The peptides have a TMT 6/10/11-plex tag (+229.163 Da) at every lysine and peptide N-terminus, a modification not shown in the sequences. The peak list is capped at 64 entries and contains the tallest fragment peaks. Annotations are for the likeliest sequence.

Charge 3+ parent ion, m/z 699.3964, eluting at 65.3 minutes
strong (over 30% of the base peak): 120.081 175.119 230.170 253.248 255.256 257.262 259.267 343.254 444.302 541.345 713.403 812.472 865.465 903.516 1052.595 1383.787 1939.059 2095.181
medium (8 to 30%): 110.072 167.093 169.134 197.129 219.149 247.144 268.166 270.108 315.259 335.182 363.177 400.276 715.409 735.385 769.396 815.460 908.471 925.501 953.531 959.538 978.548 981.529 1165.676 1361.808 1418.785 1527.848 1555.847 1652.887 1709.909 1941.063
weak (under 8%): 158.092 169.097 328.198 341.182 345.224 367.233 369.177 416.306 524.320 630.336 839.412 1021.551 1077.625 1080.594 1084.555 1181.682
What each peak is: y1+ (175.119) | y3+ (345.224) | y9+ (903.516) | y13+ (1361.808) | b1+ (343.254) | b2+ (444.302) | b5+ (735.385) | b7+ (981.529) | b8+ (1080.594) | b12+ (1418.785) | b13+ (1555.847) | b14+ (1652.887) | y1-NH3+ (158.092) | y3-NH3+ (328.198) | y5-NH3+ (524.320) | a1+ (315.259) | a2+ (416.306) | a7+ (953.531) | a8+ (1052.595) | a13+ (1527.848) | int(PVA) (268.166) | int(PAGH) (363.177) | int(PVAV) (367.233) | imm. H (110.072) | imm. F (120.081) | intact tag (230.170)
Ranked matches:
* LTPGDVFVIPAGHPVAVR with a sodium ion in place of a proton (+21.982 Da) (unlocalised)	0.90

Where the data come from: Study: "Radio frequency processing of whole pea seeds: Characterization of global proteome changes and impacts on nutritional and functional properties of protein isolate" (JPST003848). Sample species: Lathyrus oleraceus subsp. oleraceus. Recorded for this sample: material: seed protein isolate. Protein digestion was performed with trypsin. MS/MS acquired on Q Exactive.